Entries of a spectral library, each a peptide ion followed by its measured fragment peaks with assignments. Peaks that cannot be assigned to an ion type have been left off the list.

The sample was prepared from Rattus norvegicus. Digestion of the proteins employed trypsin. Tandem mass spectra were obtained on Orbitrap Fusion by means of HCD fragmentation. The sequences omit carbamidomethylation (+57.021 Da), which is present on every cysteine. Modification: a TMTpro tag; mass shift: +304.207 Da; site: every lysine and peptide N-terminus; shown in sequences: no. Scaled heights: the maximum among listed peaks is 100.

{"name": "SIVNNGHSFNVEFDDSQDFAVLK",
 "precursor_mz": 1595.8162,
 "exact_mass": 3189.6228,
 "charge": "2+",
 "peak_list": [[305.215, 37, "tag ion"], [392.247, 50, "b(1)+"], [451.320, 100, "y(1)+"], [477.334, 11, "a(2)+"], [505.330, 42, "b(2)+"], [564.404, 49, "y(2)+"], [604.399, 21, "b(3)+"], [663.473, 14, "y(3)+"], [718.441, 17, "b(4)+"], [734.510, 13, "y(4)+"], [832.483, 13, "b(5)+"], [881.574, 12, "y(5)+"], [889.506, 12, "b(6)+"], [1026.559, 9, "b(7)+"]]}
Estimated probability: 99%

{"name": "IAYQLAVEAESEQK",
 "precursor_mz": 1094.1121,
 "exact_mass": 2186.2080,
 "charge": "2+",
 "peak_list": [[305.214, 55, "tag ion"], [363.166, 7, "int(AYQ)"], [390.304, 49, "a(1)+"], [418.298, 100, "b(1)+"], [451.320, 49, "y(1)+"], [461.341, 5, "a(2)+"], [476.250, 7, "int(AYQL)"], [489.335, 69, "b(2)+"], [562.352, 8, "y(2)-NH3+"], [579.378, 27, "y(2)+"], [624.404, 15, "a(3)+"], [652.399, 46, "b(3)+"], [708.421, 15, "y(3)+"], [752.462, 7, "a(4)+"], [780.457, 57, "b(4)+"], [795.453, 28, "y(4)+"], [865.546, 6, "a(5)+"], [893.542, 38, "b(5)+"], [924.496, 14, "y(5)+"], [964.578, 43, "b(6)+"], [995.533, 23, "y(6)+"], [1063.647, 19, "b(7)+"], [1106.566, 5, "y(7)-H2O+"], [1124.576, 21, "y(7)+"], [1192.689, 14, "b(8)+"], [1223.644, 14, "y(8)+"], [1294.680, 15, "y(9)+"], [1392.769, 7, "b(10)+"], [1407.764, 8, "y(10)+"], [1769.925, 4, "y(13)+"]]}
Estimated probability: 99%

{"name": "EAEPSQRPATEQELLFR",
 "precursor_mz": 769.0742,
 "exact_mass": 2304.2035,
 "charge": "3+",
 "peak_list": [[120.081, 14, "imm(F)"], [158.092, 13, "y(1)-NH3+"], [175.119, 78, "y(1)+"], [305.161, 24, "y(2)-NH3+"], [305.214, 44, "tag ion"], [406.262, 15, "a(1)+"], [434.257, 32, "b(1)+"], [469.252, 11, "int(PSQR)"], [505.294, 21, "b(2)+"], [548.355, 25, "y(4)+"], [634.336, 61, "b(3)+"], [805.454, 14, "y(6)+"], [836.444, 66, "y(14)++"], [836.945, 100, "y(14)++ iso1"], [879.435, 27, "b(13)++"], [879.936, 46, "b(13)++ iso1"], [935.976, 11, "b(14)++"], [936.481, 40, "y(16)++"], [1203.636, 54, "y(10)+"]]}
Estimated probability: 99%